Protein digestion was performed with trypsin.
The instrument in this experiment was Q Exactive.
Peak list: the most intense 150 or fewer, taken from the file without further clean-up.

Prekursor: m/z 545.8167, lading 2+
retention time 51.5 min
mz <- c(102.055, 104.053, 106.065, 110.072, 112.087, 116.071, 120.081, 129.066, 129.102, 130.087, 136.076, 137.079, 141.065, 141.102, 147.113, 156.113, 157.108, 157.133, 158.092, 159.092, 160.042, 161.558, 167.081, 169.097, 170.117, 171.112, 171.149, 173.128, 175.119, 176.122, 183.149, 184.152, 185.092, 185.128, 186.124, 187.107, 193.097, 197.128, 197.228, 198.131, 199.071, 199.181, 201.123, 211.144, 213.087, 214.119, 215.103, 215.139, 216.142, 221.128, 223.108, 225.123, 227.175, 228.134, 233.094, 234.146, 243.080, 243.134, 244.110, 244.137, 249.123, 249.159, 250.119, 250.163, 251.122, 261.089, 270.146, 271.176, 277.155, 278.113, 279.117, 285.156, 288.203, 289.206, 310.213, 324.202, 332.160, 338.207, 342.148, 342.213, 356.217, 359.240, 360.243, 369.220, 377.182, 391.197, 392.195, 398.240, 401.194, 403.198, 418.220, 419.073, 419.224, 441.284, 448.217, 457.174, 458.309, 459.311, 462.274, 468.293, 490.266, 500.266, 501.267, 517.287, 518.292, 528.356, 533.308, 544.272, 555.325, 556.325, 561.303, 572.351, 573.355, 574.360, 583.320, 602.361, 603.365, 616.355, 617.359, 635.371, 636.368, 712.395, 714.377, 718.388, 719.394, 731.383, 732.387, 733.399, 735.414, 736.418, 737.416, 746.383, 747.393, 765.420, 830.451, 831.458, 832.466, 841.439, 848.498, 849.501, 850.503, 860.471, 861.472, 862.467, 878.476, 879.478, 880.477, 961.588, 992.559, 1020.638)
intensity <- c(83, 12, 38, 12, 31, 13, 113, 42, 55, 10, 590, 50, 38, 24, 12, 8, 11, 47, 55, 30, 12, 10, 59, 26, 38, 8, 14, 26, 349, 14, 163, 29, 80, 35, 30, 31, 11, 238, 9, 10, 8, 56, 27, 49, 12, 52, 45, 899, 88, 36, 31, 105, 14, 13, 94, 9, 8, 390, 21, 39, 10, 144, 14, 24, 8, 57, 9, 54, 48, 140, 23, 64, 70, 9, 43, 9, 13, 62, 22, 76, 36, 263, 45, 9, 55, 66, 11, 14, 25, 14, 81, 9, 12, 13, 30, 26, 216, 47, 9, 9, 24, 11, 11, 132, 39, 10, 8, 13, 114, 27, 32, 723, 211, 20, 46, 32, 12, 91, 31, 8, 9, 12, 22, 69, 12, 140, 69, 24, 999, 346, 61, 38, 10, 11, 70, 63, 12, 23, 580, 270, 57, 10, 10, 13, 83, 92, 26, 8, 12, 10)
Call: ELLYNVALR - 99%
PTMs: none
Mass error: +0.6 ppm
Cleavages seen: 8 of 8
Measured neutral mass: 1089.619 Da
Peak assignments: a1 = 102.055, imm R-NH3 = 112.087, imm Y = 136.076, imm Y 13C = 137.079, y1-H2O = 157.108, AL-CO internal = 157.133, y1-NH3 = 158.092, VA internal = 171.112, y1 = 175.119, y1 13C = 176.122, AL internal = 185.128, NV-CO internal = 186.124, LL-CO internal = 199.181, NV internal = 214.119, a2 = 215.139, a2 13C = 216.142, b2-H2O = 225.123, LL internal = 227.175, b2 = 243.134, b2 13C = 244.137, LY-CO internal = 249.159, YN-CO internal = 250.119, LY-CO internal 13C = 250.163, y2-NH3 = 271.176, LY internal = 277.155, YN internal = 278.113, YN internal 13C = 279.117, NVA internal = 285.156, y2 = 288.203, y2 13C = 289.206, b3-H2O = 338.207, y3-NH3 = 342.213, b3 = 356.217, y3 = 359.240, y3 13C = 360.243, YNV internal = 377.182, LYN internal = 391.197, NVAL internal = 398.240, y4-NH3 = 441.284, YNVA internal = 448.217, y4 = 458.309, y4 13C = 459.311, LYNV internal = 490.266, y5-NH3 = 555.325, y5-NH3 13C = 556.325, y5 = 572.351, y5 13C = 573.355, y5 13C2 = 574.360, b6-H2O = 714.377, y6-NH3 = 718.388, y6-NH3 13C = 719.394, y6 = 735.414, y6 13C = 736.418, y6 13C2 = 737.416, y7 = 848.498, y7 13C = 849.501, y7 13C2 = 850.503, y8 = 961.588